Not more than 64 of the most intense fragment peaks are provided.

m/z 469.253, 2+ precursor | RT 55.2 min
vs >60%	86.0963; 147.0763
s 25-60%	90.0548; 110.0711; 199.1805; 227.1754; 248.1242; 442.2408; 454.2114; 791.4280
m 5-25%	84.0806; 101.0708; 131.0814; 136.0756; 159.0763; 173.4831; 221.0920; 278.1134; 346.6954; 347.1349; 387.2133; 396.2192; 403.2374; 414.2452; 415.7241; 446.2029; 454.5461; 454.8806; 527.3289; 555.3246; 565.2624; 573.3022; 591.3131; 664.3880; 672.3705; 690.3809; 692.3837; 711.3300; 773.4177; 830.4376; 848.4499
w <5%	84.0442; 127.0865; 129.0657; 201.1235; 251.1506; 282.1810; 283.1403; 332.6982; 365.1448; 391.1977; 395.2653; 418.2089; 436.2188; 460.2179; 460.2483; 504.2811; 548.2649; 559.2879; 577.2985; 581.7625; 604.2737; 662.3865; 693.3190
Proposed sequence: IIYGGSVTGA
Assignment confidence: firm, 99%
Other contenders: none
Modifications: none; Formula: C42H68N10O14; Theoretical neutral mass: 936.4916 Da; Protein's organism: Homo sapiens; Precursor neutral mass: 936.491 Da
Peak annotations: y1 +A (90.05); y2 +G (147.08); y3 +T (248.12); y7 (548.26); y8 +Y (711.33); b2 +II (227.18); b5 +YGG (504.28); b6 +S (591.31); b7 +V (690.38); b8 +T (791.43); b9 +G (848.45); y2-H2O (129.07); y8-H2O (693.32); b6-H2O (573.30); b7-H2O (672.37); b8-H2O (773.42); b9-H2O (830.44); a2 (199.18); a7 (662.39); prec-H2O^2 (460.25); int TG-CO (131.08); int TG (159.08); int VT (201.12); int YG (221.09); int YGG (278.11); int YGGS (365.14); int IYGG (391.20); imm. L/I (86.10); imm. Y (136.08)

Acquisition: Organism: Homo sapiens. Experimental condition: run type: fraction series; strain: SK-N-MC expressing HLA-A*02:01; material: cells; health: Ewing sarcoma; treatment: interferon gamma; dose: 100 IU/mL; time: 24 h; extract: HLA class I peptides (bb7.2 immunoprecipitation); fraction: 3. No protease was used to prepare these peptides. Note that the data were acquired on Orbitrap Fusion with HCD fragmentation.